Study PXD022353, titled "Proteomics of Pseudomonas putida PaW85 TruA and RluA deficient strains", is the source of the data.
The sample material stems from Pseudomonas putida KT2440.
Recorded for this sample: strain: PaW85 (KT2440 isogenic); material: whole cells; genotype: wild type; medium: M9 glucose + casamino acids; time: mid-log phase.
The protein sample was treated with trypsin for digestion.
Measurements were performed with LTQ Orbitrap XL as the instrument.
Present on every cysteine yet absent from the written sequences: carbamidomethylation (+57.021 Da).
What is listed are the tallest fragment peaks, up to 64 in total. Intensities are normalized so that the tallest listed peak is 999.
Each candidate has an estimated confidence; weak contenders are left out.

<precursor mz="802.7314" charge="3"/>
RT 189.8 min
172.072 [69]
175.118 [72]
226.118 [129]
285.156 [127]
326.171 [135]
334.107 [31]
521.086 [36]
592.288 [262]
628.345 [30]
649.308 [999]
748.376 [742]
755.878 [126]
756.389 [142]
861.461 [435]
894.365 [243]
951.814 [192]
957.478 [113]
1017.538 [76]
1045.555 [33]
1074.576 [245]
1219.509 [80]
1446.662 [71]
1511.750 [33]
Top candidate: MSDAPSYAAPVEIGGVIVGGTVCR 0.90
Mods: only the fixed ones; Chemical formula: C103H168N28O34S2; Monoisotopic mass: 2405.1719 Da; Mass error: +0.2 ppm; Backbone bonds with an ion: 11 of 23; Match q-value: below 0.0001; From protein: NADPH-dependent curcumin/dihydrocurcumin reductase (curA, Q88K17); Residues: 58-81; Protein's organism: Pseudomonas putida; Observed mass: 2405.172 Da; Stretches of unproven order: M1-D3, A4-A9, P10-E12, G20-C23
Ion assignments:
172.072 [69] ?
175.118 [72] y1
226.118 [129] ?
285.156 [127] ?
326.171 [135] internal-PVE
334.107 [31] b3
521.086 [36] ?
592.288 [262] y5
628.345 [30] ?
649.308 [999] y6
748.376 [742] y7
755.878 [126] ?
756.389 [142] ?
861.461 [435] y8
894.365 [243] b9
951.814 [192] ?
957.478 [113] ?
1017.538 [76] y10
1045.555 [33] ?
1074.576 [245] y11
1219.509 [80] b12
1446.662 [71] b15
1511.750 [33] ?